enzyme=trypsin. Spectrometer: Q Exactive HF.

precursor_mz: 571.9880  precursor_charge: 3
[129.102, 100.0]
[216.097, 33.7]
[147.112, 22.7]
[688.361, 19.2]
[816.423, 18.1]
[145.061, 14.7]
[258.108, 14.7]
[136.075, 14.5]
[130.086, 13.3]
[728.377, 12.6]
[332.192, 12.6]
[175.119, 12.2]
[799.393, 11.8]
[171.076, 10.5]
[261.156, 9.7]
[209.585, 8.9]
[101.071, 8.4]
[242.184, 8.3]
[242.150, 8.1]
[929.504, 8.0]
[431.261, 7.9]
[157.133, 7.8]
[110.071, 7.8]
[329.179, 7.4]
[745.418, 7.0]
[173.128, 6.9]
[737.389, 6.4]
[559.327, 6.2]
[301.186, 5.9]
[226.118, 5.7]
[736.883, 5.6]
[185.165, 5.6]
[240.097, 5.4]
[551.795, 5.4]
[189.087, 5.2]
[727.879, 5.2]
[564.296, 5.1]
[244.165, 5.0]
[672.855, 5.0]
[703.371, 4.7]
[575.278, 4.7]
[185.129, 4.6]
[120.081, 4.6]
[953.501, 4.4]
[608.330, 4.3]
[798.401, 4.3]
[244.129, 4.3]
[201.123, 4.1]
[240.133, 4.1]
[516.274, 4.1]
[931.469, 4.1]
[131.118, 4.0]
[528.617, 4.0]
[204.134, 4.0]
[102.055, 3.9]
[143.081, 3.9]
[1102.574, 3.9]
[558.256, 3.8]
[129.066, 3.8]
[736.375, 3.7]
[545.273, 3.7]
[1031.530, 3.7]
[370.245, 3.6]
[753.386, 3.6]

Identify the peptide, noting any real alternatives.
1) LKQELASGALKQENGK (secure)

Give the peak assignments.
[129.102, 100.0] [y1-18]
[216.097, 33.7] [?]
[147.112, 22.7] [y1]
[688.361, 19.2] [?]
[816.423, 18.1] [?]
[145.061, 14.7] [?]
[258.108, 14.7] [?]
[136.075, 14.5] [?]
[130.086, 13.3] [y1-17]
[728.377, 12.6] [y14-17^2]
[332.192, 12.6] [?]
[175.119, 12.2] [?]
[799.393, 11.8] [?]
[171.076, 10.5] [?]
[261.156, 9.7] [?]
[209.585, 8.9] [?]
[101.071, 8.4] [imm Q]
[242.184, 8.3] [b2]
[242.150, 8.1] [?]
[929.504, 8.0] [?]
[431.261, 7.9] [?]
[157.133, 7.8] [?]
[110.071, 7.8] [?]
[329.179, 7.4] [?]
[745.418, 7.0] [?]
[173.128, 6.9] [?]
[737.389, 6.4] [y14^2 M+1]
[559.327, 6.2] [?]
[301.186, 5.9] [?]
[226.118, 5.7] [?]
[736.883, 5.6] [y14^2]
[185.165, 5.6] [?]
[240.097, 5.4] [?]
[551.795, 5.4] [y11^2]
[189.087, 5.2] [?]
[727.879, 5.2] [y14-18^2]
[564.296, 5.1] [?]
[244.165, 5.0] [?]
[672.855, 5.0] [y13^2]
[703.371, 4.7] [y6]
[575.278, 4.7] [y5]
[185.129, 4.6] [?]
[120.081, 4.6] [?]
[953.501, 4.4] [?]
[608.330, 4.3] [y12^2]
[798.401, 4.3] [?]
[244.129, 4.3] [?]
[201.123, 4.1] [?]
[240.133, 4.1] [?]
[516.274, 4.1] [y10^2]
[931.469, 4.1] [?]
[131.118, 4.0] [?]
[528.617, 4.0] [?]
[204.134, 4.0] [y2]
[102.055, 3.9] [imm E]
[143.081, 3.9] [?]
[1102.574, 3.9] [y11]
[558.256, 3.8] [y5-17]
[129.066, 3.8] [?]
[736.375, 3.7] [?]
[545.273, 3.7] [?]
[1031.530, 3.7] [y10]
[370.245, 3.6] [b3]
[753.386, 3.6] [?]

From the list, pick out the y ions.
y1, y2, y5, y6, y10, y11, y12, y13 and y14.

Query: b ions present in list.
b2 and b3.